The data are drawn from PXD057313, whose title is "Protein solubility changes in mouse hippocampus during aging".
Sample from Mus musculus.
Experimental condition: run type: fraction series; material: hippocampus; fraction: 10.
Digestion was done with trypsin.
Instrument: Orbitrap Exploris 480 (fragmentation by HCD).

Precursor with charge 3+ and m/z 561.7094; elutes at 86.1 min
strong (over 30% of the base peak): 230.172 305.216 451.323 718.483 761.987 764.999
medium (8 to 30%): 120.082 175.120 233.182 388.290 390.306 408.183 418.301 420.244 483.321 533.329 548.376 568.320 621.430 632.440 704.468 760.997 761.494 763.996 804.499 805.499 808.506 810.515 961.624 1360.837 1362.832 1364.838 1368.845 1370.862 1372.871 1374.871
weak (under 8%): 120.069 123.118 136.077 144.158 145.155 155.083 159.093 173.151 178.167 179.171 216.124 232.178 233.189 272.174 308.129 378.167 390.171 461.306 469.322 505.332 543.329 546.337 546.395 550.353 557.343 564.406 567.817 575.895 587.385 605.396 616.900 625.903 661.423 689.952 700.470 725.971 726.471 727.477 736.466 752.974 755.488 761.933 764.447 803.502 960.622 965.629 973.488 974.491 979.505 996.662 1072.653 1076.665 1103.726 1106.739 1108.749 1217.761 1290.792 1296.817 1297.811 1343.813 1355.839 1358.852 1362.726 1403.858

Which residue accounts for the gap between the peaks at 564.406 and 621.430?
The residue mass of glycine (G) is 57.021, which matches the gap of 57.024.

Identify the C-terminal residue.
K = lysine.

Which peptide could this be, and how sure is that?
[TMTpro]-DIK[TMTpro]PGLK[TMTpro] (high)

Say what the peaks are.
305.216 is tag ion; 420.244 is b1; 451.323 is y1; 483.321 is b3++; 505.332 is a2; 533.329 is b2; 546.395 is y2-H2O; 564.406 is y2; 575.895 is y5++; 587.385 is internal K[TMTpro]PG; 616.900 is b6++; 621.430 is y3; 632.440 is y6++; 700.470 is y4-H2O; 718.483 is y4; 965.629 is b3

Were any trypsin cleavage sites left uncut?
None were missed.

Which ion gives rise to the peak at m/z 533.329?
m/z 533.329 is assigned as b2, that is, the first 2 residues (DI), charge 1+.